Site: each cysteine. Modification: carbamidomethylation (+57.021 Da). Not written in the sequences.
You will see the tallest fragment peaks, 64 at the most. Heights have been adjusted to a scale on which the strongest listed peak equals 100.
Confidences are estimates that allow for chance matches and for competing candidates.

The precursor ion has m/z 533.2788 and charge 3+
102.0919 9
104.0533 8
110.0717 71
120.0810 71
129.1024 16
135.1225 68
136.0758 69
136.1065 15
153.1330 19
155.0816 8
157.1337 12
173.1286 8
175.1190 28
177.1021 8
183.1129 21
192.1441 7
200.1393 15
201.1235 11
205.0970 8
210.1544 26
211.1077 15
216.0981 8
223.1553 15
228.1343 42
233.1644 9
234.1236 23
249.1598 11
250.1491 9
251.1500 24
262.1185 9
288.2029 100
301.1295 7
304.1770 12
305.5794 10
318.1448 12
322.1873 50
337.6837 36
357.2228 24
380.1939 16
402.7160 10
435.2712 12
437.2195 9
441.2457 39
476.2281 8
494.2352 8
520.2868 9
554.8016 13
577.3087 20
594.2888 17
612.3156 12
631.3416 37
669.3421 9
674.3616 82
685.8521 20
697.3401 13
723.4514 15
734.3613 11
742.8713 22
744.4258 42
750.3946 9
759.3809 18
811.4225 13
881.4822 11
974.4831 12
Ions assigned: 110.0717: Imm-H; 120.0810: Imm-F; 135.1225: y1-18; 136.0758: Imm-Y; 136.1065: y1-17; 153.1330: y1; 155.0816: int(PG); 177.1021: int(FG-28); 192.1441: y2-18; 200.1393: a2; 205.0970: int(FG); 210.1544: y2; 211.1077: b2-17; 228.1343: b2; 234.1236: int(NF-28); 250.1491: int(DK[Label:13C(6)]); 262.1185: int(NF); 301.1295: int(YH); 318.1448: int(PGY); 337.6837: y6^2; 357.2228: y3; 520.2868: y4; 554.8016: y9^2; 577.3087: y5; 612.3156: y10^2; 674.3616: y6; 685.8521: y11^2; 734.3613: y12-17^2; 742.8713: y12^2; 811.4225: y7; 974.4831: y8
Plausible peptides:
#1 INFDK[Label:13C(6)]YHPGYFGK[Label:13C(6)] (confidence 99%)
Precursor error: +1.1 ppm | Share of listed intensity explained: 55% | Bond coverage: 12 of 12 | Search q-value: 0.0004 | Protein's organism: Mus musculus | Neutral mass: 1596.815 Da

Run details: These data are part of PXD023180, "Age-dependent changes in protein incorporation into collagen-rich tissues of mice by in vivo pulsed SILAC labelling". The sample derives from Mus musculus. Experimental condition: treatment: pulsed SILAC heavy lysine diet. Digestion of the proteins employed trypsin. The experiment used HCD for fragmentation.